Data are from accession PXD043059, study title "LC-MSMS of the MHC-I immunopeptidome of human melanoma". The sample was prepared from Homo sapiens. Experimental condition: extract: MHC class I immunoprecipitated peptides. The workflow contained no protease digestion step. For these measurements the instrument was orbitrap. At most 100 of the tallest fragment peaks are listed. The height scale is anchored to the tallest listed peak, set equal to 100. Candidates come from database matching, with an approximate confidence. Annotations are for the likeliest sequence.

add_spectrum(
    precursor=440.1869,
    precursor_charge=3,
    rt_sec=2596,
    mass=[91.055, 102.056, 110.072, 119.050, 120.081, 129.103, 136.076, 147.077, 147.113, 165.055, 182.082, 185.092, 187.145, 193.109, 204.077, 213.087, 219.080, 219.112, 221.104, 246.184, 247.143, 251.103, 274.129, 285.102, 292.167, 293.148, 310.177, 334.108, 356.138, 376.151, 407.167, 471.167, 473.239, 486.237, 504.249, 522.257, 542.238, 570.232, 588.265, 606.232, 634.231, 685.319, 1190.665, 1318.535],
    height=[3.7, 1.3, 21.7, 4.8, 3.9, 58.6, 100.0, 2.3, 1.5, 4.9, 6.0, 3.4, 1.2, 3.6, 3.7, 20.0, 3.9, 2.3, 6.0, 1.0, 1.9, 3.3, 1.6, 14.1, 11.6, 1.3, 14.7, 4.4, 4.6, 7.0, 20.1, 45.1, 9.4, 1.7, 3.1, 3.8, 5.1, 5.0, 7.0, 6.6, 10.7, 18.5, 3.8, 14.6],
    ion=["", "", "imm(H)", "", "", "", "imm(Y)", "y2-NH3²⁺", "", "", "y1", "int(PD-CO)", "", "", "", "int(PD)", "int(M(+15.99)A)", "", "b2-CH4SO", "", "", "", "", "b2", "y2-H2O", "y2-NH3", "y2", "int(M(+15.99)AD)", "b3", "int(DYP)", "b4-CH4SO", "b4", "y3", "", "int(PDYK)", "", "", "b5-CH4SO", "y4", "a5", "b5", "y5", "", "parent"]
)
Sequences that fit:
- HM(+15.99)ADYPDYKY 99%
PTMs: oxidation on M2 | Precursor mass error: +4.0 ppm | Share of listed intensity explained: 76% | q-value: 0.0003 | Observed mass: 1317.539 Da | Stretches of unproven order: H1-M2